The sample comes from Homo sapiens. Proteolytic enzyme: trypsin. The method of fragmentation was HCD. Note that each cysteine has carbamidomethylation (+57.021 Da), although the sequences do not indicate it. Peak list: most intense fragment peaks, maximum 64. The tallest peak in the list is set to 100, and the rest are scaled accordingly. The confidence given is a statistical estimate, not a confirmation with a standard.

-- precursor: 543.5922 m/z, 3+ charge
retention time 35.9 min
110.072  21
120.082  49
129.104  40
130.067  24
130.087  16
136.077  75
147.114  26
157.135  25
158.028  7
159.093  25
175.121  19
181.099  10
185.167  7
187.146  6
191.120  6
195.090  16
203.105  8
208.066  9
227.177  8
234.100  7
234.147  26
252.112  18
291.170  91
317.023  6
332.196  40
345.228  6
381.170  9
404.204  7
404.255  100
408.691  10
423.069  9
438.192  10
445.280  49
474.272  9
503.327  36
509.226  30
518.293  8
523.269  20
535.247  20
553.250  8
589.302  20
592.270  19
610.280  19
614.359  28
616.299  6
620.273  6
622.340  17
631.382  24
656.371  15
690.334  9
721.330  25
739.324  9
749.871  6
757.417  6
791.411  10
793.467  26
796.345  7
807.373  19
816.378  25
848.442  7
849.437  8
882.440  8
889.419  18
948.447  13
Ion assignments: y1 = 147.114 | y2 = 234.147 | y3 = 291.170 | y4 = 404.255 | y5 = 503.327 | y6 = 631.382 | y7 = 791.411 | y8 = 848.442 | y1-H2O = 129.104 | y1-NH3 = 130.087 | y6-NH3 = 614.359 | int(GHW) = 381.170 | immonium H = 110.072 | immonium W = 159.093
Interpretation: [+42.0106]-GGHWATEGCQVLGSK (0.99)
Modified residues: acetylation on the N-terminus
Chemical formula: C69H105N21O23S
Theoretical neutral mass: 1627.7413 Da
Mass error: +8.3 ppm
Share of listed intensity explained: 36%
Protein: Adhesion G protein-coupled receptor E5 (ADGRE5, P48960)
Protein positions: 505-519
Measured neutral mass: 1627.755 Da
Order not shown by the fragments: G1-E7